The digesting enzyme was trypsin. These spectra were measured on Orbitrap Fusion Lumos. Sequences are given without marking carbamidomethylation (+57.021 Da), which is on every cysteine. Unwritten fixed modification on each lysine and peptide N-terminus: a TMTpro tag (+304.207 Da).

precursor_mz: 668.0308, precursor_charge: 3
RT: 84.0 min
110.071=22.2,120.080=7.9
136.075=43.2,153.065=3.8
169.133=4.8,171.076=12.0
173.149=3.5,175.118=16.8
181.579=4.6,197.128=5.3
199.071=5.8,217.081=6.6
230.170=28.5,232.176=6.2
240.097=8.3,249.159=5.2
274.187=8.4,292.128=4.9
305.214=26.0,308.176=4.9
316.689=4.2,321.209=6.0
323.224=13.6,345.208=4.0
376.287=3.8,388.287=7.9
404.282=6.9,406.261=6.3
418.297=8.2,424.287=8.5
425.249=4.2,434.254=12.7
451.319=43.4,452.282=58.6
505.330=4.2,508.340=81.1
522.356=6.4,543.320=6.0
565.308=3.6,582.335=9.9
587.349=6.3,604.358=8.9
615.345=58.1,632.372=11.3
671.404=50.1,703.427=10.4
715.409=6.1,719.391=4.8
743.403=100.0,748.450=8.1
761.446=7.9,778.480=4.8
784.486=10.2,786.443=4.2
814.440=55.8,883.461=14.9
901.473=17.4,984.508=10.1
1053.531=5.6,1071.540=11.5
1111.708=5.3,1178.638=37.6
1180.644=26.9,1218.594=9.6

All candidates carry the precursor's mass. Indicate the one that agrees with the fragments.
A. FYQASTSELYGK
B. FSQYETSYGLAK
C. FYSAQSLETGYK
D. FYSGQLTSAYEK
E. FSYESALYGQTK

A.

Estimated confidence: very high
Ions assigned: y1 +K (451.319), y2 +G (508.340), y3 +Y (671.404), y4 +L (784.486), b1 +F (452.282), b2 +Y (615.345), b3 +Q (743.403), b4 +A (814.440), b5 +S (901.473), b8 +TSE (1218.594), b5-H2O (883.461), b6-H2O (984.508), b7-H2O (1071.540), a1 (424.287), a2 (587.349), a3 (715.409), a4 (786.443), int SE-H2O (199.071), int SE (217.081), int YQ (292.128), F immonium (120.080), Y immonium (136.075), tag ion (305.214)